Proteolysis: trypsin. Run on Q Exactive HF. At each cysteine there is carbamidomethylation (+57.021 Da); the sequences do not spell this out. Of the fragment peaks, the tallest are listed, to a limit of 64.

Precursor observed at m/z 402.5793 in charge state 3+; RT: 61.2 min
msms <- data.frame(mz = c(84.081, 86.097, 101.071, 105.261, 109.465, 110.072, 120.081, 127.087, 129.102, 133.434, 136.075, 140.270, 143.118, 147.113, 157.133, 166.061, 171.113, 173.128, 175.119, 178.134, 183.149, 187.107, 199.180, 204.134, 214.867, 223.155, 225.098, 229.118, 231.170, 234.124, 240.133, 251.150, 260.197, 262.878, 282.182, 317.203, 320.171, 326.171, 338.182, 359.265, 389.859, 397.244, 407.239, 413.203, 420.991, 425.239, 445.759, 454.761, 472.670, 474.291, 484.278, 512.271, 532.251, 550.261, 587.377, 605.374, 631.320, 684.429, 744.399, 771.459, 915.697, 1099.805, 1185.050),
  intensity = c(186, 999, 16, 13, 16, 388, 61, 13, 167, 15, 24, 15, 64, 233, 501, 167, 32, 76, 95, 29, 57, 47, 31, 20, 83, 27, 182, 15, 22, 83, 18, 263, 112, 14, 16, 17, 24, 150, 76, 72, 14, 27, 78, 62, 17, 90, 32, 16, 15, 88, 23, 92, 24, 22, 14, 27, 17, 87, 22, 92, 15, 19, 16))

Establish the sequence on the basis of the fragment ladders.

Since the precursor at m/z 402.5793 has charge 3+, its neutral mass is 1204.716 Da.

y ladder (C-terminus first), start = water + proton (19.018):
y1 147.113: +128.095 = K
y2 260.197: +113.084 = L/I
y3 359.265: +99.068 = V
y4 474.291: +115.026 = D
y5 587.377: +113.086 = L/I
y6 684.429: +97.052 = P
y7 771.459: +87.030 = S
From: last y ion; to: whole peptide (MH+); difference: 434.26 = a stretch that the mass alone does not identify

These steps get as far as [gap 434.26]SPLDVLK, leaving the gaps open. Read L as L or I.

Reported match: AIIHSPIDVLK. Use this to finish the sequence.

434.26 Da is AIIH, whose residues add up to 434.264.
Its calculated mass is 1204.718 Da, and the precursor gives 1204.716.

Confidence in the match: very strong
What each peak is: 84.08 is K-NH3 immonium | 86.10 is L/I immonium | 110.07 is H immonium | 129.10 is y1-H2O | 147.11 is y1 | 157.13 is a2 | 223.16 is int(IH-CO) | 225.10 is int(HS) | 229.12 is int(ID) | 251.15 is int(IH) | 260.20 is y2 | 320.17 is int(IHS-H2O) | 326.17 is int(PID) | 338.18 is int(IHS) | 359.27 is y3 | 413.20 is int(SPID) | 425.24 is int(PIDV) | 445.76 is y8-H2O^2+ | 454.76 is y8^2+ | 474.29 is y4 | 587.38 is y5 | 684.43 is y6 | 771.46 is y7